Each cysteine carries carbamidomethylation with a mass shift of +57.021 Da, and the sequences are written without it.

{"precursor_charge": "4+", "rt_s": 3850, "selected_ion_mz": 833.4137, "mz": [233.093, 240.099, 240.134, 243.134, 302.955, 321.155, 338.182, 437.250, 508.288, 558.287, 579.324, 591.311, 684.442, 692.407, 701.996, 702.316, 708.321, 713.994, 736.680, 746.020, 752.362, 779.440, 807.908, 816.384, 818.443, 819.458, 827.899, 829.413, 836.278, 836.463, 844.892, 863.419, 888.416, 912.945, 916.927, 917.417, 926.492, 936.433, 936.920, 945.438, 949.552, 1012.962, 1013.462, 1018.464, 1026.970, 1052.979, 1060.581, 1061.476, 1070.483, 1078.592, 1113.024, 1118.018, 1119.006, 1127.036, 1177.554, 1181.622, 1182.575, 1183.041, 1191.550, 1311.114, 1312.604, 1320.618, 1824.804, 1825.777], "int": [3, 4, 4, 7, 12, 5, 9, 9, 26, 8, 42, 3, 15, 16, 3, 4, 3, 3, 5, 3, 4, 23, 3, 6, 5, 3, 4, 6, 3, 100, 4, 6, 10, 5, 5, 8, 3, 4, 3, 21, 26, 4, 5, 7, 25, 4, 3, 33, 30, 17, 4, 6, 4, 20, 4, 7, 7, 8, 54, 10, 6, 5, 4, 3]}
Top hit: KVNSEPSSPYREEQGSGGYSLEIGSLAAVYR
How sure: 0.99
PTMs: none | Theoretical neutral mass: 3329.6164 Da | Error: +2.8 ppm | Bonds covered: 19 of 30 | Measured neutral mass: 3329.626 Da | Order not shown by the fragments: K1-E5, P6-S8, P9-E13, Y30-R31
Fragment ions: 243.134 is int(LE); 321.155 is y(2)-17; 338.182 is y(2); 437.250 is y(3); 508.288 is y(4); 558.287 is b(5); 579.324 is y(5); 692.407 is y(6); 713.994 is b(20)(3+); 752.362 is b(13)(2+); 779.440 is y(7); 816.384 is b(14)(2+); 818.443 is y(8)-18; 829.413 is b(8); 836.463 is y(8); 844.892 is b(15)(2+); 888.416 is b(16)(2+); 916.927 is b(17)(2+); 936.433 is b(18)-18(2+); 936.920 is b(18)-17(2+); 945.438 is b(18)(2+); 949.552 is y(9); 1018.464 is b(19)-17(2+); 1026.970 is b(19)(2+); 1060.581 is y(10)-18; 1061.476 is b(20)-18(2+); 1070.483 is b(20)(2+); 1078.592 is y(10); 1118.018 is b(21)-18(2+); 1127.036 is b(21)(2+); 1183.041 is b(22)-17(2+); 1191.550 is b(22)(2+); 1311.114 is b(25)-18(2+)

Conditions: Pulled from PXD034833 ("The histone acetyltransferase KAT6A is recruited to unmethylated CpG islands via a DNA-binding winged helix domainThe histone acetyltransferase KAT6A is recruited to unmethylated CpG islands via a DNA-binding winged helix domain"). Source species: Homo sapiens. The sample: strain: HEK293; material: cells; extract: FLAG immunoprecipitation. Proteins were subjected to digestion with trypsin. Which instrument and fragmentation? Q Exactive HF and HCD.